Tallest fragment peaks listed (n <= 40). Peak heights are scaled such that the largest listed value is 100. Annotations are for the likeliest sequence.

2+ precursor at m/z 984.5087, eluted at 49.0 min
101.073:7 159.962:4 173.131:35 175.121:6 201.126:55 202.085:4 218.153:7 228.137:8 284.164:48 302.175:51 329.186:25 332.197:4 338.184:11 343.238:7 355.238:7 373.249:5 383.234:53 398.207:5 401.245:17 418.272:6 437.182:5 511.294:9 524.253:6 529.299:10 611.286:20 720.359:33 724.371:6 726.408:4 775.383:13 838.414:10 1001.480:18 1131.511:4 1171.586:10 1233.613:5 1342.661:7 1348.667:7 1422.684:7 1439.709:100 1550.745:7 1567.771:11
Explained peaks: 175.121 -> y1 +R, 338.184 -> y2 +Y, 524.253 -> y4 +GE, 611.286 -> y5 +S, 724.371 -> y6 +I, 838.414 -> y7 +N, 1001.480 -> y8 +Y, 1171.586 -> y10 +GI, 1342.661 -> y12 +GN, 1439.709 -> y13 +P, 720.359 -> y13^2+, 1567.771 -> y14 +Q, 201.126 -> b2 +SI, 302.175 -> b3 +T, 401.245 -> b4 +V, 1422.684 -> y13-NH3, 1550.745 -> y14-NH3, 775.383 -> y14-H2O^2+, 284.164 -> b3-H2O, 383.234 -> b4-H2O, 511.294 -> b5-H2O, 173.131 -> a2, 373.249 -> a4, 228.137 -> int(VQ), 329.186 -> int(TVQ), 101.073 -> Q immonium
Best candidate: SITVQPGNGIYNISGEYR (99%)
PTMs: none
Monoisotopic mass: 1966.9749 Da
Error: +14.2 ppm
Explained intensity: 88%
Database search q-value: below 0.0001
Measured neutral mass: 1967.003 Da
Order not fixed by the main ion series: S1-I2, G7-N8, G9-I10, G15-E16

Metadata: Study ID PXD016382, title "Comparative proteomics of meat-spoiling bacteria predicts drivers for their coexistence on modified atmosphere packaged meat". Experimental condition: material: bacterial cells; medium: meat simulation medium; time: exponential growth phase. The sample was digested using trypsin. How were the spectra acquired? On Q Exactive HF-X, using HCD.